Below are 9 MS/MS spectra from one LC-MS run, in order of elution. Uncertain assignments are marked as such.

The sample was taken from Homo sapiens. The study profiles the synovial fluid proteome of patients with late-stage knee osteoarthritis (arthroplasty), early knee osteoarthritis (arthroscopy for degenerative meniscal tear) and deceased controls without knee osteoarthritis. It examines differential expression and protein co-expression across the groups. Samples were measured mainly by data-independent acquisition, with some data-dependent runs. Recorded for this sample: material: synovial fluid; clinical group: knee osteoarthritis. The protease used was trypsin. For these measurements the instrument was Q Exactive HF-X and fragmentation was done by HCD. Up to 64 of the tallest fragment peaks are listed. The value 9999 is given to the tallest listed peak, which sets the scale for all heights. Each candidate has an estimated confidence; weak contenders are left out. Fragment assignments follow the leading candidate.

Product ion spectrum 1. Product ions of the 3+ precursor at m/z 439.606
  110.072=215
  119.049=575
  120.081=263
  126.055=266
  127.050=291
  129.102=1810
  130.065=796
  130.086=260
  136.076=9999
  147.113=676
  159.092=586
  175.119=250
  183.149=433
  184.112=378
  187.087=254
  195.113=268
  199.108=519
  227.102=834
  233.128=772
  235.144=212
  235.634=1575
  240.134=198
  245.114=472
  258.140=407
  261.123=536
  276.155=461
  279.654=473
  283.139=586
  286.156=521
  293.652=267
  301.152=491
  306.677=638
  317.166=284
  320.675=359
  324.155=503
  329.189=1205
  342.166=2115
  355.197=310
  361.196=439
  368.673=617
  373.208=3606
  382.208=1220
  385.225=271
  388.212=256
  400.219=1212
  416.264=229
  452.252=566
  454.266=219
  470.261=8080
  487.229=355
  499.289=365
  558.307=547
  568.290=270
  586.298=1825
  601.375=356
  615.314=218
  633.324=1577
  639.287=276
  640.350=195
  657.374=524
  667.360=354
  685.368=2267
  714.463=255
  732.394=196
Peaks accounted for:
120.081  imm F
175.119  y1
416.264  y3
601.375  y4
714.463  y5
First choice: KVEFVLK[Carbamidomethyl]QLR - speculative, 35%

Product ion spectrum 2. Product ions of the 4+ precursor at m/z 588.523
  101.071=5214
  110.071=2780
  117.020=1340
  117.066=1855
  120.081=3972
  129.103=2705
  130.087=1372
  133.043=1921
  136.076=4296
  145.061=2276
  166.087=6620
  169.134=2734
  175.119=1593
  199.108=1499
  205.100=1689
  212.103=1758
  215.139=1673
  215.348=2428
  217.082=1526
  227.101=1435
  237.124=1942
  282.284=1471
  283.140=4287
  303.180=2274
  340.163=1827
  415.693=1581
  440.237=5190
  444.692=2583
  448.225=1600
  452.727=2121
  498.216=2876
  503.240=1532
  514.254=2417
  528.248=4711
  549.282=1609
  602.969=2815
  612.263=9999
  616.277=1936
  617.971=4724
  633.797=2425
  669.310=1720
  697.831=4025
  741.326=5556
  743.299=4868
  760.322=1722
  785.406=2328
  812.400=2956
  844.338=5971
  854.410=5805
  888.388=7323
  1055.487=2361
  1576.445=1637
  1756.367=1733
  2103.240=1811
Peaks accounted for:
101.071  imm Q
110.071  imm H
133.043  imm C(cam)
136.076  imm Y
175.119  y1
283.140  int(PNA)
340.163  int(PNAG)
498.216  y3
503.240  b13+++
528.248  b8++
612.263  y4
633.797  b10++
669.310  b11++
697.831  b12++
743.299  y5
844.338  y6
1055.487  b8
First choice: H[Carbamidomethyl]QKTPENYPNAGLTMNYC[Carbamidomethyl]R - speculative, 30% or HQK[Carbamidomethyl]TPENYPNAGLTMNYC[Carbamidomethyl]R - speculative, 30% or [Carbamidomethyl]-HQKTPENYPNAGLTMNYC[Carbamidomethyl]R - speculative, 5%
Positional isomers that this scan does not fully resolve.

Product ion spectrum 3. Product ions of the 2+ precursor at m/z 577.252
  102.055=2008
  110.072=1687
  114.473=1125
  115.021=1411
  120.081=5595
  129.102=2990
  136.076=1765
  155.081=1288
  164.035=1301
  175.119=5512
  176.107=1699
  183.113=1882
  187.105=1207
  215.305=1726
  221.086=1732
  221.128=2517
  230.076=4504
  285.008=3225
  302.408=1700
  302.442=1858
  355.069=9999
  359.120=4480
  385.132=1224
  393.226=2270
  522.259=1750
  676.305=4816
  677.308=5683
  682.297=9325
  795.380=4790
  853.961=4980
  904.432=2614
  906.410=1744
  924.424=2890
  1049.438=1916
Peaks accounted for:
102.055  imm E
120.081  imm F
175.119  y1
230.076  b2
359.120  b3
393.226  y3
682.297  y5
795.380  y6
906.410  y7-H2O
924.424  y7
First choice: NDEIC[Carbamidomethyl]EAFR - firm, 99%
Termini: one end was not made by the enzyme | Order taken from the database: N1-D2, C5-E6, A7-F8

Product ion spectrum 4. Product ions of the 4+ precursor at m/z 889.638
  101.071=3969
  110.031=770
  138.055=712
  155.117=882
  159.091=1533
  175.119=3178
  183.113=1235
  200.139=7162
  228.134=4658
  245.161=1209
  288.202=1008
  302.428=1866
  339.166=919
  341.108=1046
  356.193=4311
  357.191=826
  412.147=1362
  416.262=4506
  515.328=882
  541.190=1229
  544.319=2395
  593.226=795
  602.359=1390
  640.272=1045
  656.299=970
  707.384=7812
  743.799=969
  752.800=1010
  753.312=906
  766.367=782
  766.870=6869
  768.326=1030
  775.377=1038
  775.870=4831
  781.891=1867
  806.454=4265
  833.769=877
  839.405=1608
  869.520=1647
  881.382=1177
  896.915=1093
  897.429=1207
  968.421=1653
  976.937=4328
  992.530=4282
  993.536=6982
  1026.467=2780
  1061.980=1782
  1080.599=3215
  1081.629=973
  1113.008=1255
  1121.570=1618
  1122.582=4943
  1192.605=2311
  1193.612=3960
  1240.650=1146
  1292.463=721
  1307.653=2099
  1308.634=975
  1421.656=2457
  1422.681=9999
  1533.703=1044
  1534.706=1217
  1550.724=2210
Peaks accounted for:
101.071  a1
159.091  imm W
175.119  y1
228.134  int(GAV)
515.328  y5
593.226  b10-H2O++
602.359  y6
743.799  b13-H2O++
752.800  b13++
781.891  y16++
839.405  y17++
869.520  y9
896.915  y18++
968.421  y19-NH3++
976.937  y19++
1026.467  y20++
1061.980  y21++
1080.599  y11
1240.650  y12
First choice: QC[Carbamidomethyl]RPN[Deamidated]GMWDGETAVC[Carbamidomethyl]DN[Deamidated]GAGHC[Carbamidomethyl]PNPGISLGAVR - fair, 65%

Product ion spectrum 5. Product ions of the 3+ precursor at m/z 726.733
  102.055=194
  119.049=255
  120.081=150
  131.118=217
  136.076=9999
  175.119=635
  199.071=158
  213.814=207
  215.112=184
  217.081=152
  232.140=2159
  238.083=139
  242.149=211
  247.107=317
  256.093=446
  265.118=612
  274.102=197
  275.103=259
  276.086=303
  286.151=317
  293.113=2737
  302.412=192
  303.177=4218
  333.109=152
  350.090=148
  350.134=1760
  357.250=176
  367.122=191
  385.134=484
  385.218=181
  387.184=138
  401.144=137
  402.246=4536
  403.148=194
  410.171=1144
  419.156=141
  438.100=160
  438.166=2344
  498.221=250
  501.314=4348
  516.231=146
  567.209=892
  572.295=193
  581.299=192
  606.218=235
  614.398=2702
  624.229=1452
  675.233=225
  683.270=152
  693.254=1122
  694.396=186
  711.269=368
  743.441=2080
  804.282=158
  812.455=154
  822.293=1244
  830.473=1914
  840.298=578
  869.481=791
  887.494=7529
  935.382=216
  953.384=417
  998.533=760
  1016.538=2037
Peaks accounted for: nothing assigned
First choice: unassigned

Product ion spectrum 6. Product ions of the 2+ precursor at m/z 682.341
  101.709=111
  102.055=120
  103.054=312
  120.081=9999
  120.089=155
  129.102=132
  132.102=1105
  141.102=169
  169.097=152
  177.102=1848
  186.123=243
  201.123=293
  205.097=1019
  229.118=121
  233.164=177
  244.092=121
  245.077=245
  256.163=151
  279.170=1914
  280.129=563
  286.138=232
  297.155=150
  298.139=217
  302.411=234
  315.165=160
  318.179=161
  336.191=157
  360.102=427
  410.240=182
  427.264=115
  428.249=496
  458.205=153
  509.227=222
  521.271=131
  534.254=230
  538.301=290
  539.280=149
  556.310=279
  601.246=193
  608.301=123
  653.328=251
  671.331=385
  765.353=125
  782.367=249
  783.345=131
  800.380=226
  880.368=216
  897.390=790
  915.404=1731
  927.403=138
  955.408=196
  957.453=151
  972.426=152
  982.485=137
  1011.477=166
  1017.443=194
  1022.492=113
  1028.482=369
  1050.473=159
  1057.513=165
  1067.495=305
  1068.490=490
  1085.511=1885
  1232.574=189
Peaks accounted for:
102.055  a1
120.081  imm F
132.102  y1
177.102  int(GF-CO)
201.123  int(DL-CO)
205.097  int(GF)
229.118  int(DL)
244.092  int(QD)
245.077  int(DE)
279.170  y2
286.138  int(DLG)
297.155  b2-H2O
298.139  b2-NH3
315.165  b2
318.179  y3-H2O
336.191  y3
360.102  int(DED)
410.240  b3-H2O
427.264  int(K[Carbamidomethyl]LQ)
428.249  b3
458.205  b7++
534.254  b9-H2O++
538.301  b4-H2O
539.280  b4-NH3
556.310  b4
653.328  b5-H2O
671.331  b5
782.367  b6-H2O
783.345  b6-NH3
800.380  b6
897.390  b7-H2O
915.404  b7
1028.482  b8
1057.513  a9
1067.495  b9-H2O
1068.490  b9-NH3
1085.511  b9
1232.574  b10
First choice: EK[Carbamidomethyl]LQDEDLGFL - tentative, 60% or [Carbamidomethyl]-EKLQDEDLGFL - speculative, 10%
Positional isomers that this scan does not fully resolve.

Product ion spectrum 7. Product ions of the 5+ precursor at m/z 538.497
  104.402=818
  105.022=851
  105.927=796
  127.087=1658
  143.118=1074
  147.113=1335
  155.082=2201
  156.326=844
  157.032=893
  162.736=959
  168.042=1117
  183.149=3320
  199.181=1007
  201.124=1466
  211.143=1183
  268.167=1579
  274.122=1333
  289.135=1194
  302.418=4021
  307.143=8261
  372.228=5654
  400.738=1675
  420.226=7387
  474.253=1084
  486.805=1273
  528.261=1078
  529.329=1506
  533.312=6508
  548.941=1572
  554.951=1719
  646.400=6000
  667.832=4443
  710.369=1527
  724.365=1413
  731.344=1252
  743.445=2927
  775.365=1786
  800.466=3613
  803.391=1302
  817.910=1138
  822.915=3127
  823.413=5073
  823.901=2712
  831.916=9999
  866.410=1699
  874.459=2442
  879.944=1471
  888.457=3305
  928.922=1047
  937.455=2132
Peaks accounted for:
127.087  int(GP-CO)
147.113  y1
155.082  int(GP)
183.149  int(PL-CO)
211.143  int(PL)
268.167  int(IGP)
274.122  int(IC[Carbamidomethyl])
289.135  y2-H2O
307.143  y2
372.228  y6++
400.738  y7++
420.226  y3
533.312  y4
554.951  b15+++
646.400  y5
667.832  b11++
724.365  b12++
743.445  y6
800.466  y7
803.391  b14++
822.915  b15-H2O++
823.413  b15-NH3++
831.916  b15++
866.410  b7
879.944  b16-NH3++
888.457  b16++
937.455  b8
First choice: IYHSHIDAPK[Carbamidomethyl]DIASGLIGPLIIC[Carbamidomethyl]K - fair, 65% or IYHSHIDAPKD[Carbamidomethyl]IASGLIGPLIIC[Carbamidomethyl]K - speculative, 5%
Positional isomers that this scan does not fully resolve.

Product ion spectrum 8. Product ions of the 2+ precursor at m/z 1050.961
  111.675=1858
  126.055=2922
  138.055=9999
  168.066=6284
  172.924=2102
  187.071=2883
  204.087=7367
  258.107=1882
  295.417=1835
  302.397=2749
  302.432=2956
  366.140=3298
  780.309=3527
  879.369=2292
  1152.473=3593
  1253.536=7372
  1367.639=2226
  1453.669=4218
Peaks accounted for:
187.071  b2
780.309  y6
879.369  y7
1152.473  y9
1253.536  y10
1453.669  y12
First choice: GEGQEFSITC[Carbamidomethyl]LVDEEEMK - good, 90%
Termini: one end was not made by the enzyme | Order taken from the database: G1-E2, G3-F6, S7-I8, C10-L11, D13-K18

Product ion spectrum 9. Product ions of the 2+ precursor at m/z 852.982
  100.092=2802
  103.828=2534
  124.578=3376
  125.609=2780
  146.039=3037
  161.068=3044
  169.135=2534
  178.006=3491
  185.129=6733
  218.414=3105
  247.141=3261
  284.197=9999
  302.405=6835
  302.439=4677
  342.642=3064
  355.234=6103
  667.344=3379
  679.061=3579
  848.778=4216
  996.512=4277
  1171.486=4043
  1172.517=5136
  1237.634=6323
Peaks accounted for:
185.129  b2
284.197  b3
355.234  b4
1237.634  y13
First choice: ALVALGALDTALYAAGSK - good, 90%
Termini: one end was not made by the enzyme | Order taken from the database: A1-L2, G6-K18